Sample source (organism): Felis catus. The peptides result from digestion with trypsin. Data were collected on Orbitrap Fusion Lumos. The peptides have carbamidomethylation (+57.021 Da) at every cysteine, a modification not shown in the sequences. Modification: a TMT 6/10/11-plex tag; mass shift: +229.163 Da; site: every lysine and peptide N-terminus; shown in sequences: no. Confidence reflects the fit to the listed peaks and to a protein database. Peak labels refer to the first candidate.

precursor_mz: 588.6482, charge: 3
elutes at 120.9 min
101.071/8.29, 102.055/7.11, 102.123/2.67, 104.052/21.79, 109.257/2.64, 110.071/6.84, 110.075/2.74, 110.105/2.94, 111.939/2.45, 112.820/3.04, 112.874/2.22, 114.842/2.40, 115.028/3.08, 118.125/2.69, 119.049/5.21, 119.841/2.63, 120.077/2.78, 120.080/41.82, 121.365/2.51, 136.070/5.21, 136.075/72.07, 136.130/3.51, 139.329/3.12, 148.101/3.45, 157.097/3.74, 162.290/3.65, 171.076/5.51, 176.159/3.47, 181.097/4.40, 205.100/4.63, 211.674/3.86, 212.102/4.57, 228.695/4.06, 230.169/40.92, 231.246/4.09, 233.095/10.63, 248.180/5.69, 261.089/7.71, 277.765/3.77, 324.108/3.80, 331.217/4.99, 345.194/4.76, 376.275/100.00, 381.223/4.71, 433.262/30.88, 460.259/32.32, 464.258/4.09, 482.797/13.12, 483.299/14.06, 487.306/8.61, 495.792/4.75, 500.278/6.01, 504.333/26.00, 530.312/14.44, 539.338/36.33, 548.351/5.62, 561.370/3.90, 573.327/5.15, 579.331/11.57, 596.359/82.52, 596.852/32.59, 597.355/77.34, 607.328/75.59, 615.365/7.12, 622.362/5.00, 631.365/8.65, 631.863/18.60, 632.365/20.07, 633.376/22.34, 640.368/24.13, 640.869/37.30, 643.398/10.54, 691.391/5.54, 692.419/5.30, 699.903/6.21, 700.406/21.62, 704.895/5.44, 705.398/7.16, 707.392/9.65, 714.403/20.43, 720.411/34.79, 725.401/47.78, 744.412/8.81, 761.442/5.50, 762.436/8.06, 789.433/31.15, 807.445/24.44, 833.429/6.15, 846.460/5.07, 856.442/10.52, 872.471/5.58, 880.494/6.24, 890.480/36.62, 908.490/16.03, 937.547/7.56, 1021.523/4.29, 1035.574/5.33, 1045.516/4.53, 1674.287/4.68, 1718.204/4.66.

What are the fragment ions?
376.275 y1; 596.359 y3; 607.328 b3; 136.075 Imm-Y; 725.401 y4; 120.080 Imm-F; 230.169 tag ion; 890.480 b6-H2O; 539.338 y2; 720.411 b4; 460.259 b2; 789.433 b5-H2O; 807.445 b5; 104.052 Imm-M; 908.490 b6; 579.331 a3; 233.095 internal-TM; 856.442 y5; 707.392 y4-H2O; 261.089 internal-ME; 102.055 Imm-E; 880.494 a6; 692.419 a4; 331.217 b1; 205.100 internal-TM-CO; 1021.523 b7-H2O

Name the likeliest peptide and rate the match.
1. TEFISTMEGYK | 0.99